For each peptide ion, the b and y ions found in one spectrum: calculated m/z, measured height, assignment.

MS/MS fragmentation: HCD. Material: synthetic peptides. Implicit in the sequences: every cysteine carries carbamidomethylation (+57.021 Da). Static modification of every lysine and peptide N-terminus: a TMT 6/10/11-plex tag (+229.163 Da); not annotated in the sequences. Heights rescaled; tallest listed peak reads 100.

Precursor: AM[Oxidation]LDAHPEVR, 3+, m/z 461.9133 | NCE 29
175.119	4	y1
250.645	10	y4++
274.187	7	y2
301.207	1	b1
319.174	9	y5++
354.693	20	y6++
403.230	3	y3
442.729	7	b6++
448.243	4	b2
500.283	100	y4
542.266	1	y9++
555.776	2	b8++
561.327	2	b3
637.342	4	y5
676.354	22	b4
708.379	2	y6
747.391	23	b5
823.406	1	y7
884.450	2	b6

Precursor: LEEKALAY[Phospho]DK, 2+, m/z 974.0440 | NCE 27
343.254	7	b1
376.276	100	y1
472.297	10	b2
491.303	7	y2
601.339	10	b3
673.878	5	y7++
734.332	6	y3
738.399	6	y8++
786.410	12	b9++
802.920	5	y9++
805.369	10	y4
918.453	7	y5
958.597	8	b4
989.491	7	y6
1029.635	6	b5
1142.719	5	b6
1213.756	3	b7
1346.749	2	y7
1571.812	4	b9

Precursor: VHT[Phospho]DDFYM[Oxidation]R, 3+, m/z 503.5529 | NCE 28
175.119	11	y1
233.652	50	b2++
316.647	6	y4++
322.154	11	y2
324.159	13	b3++
329.239	32	b1
381.673	46	b4++
439.186	81	b5++
466.298	100	b2
485.218	42	y3
512.721	10	b6++
590.710	4	y8++
632.286	45	y4
747.313	32	y5
862.340	19	y6
877.365	2	b5

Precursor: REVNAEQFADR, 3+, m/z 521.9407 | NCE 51
175.119	100	y1
193.639	18	b1++
258.161	14	b2++
290.146	9	y2
307.695	4	b3++
361.183	16	y3
364.716	21	b4++
400.235	17	b5++
464.756	22	b6++
508.251	14	y4
528.785	7	b7++
614.382	3	b3
636.310	9	y5
728.425	9	b4
765.353	3	y6
799.462	2	b5
836.390	2	y7
928.505	5	b6
950.433	2	y8
1056.564	1	b7

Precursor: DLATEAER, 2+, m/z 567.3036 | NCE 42
175.119	100	y1
304.162	4	y2
345.197	43	b1
375.199	25	y3
458.281	18	b2
504.241	3	y4
529.318	24	b3
605.289	5	y5
630.366	15	b4
676.326	8	y6
759.409	25	b5
789.410	24	y7
830.446	10	b6
959.488	5	b7

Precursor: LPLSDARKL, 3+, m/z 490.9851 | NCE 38
343.254	25	b1
358.753	100	y4++
440.307	1	b2
489.360	6	y2
553.391	2	b3
564.851	12	y8++
640.423	1	b4
755.450	12	b5

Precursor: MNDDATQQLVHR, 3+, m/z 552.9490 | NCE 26
175.119	70	y1
262.669	7	y4++
312.178	43	y2
326.698	7	y5++
390.727	16	y6++
411.246	64	y3
441.251	34	y7++
475.254	5	b2
476.770	20	y8++
524.330	68	y4
534.283	9	y9++
590.281	25	b3
652.389	89	y5
705.307	77	b4
741.864	16	b11++
776.345	100	b5
780.448	43	y6
877.392	50	b6
881.495	20	y7
1005.451	20	b7
1133.509	9	b8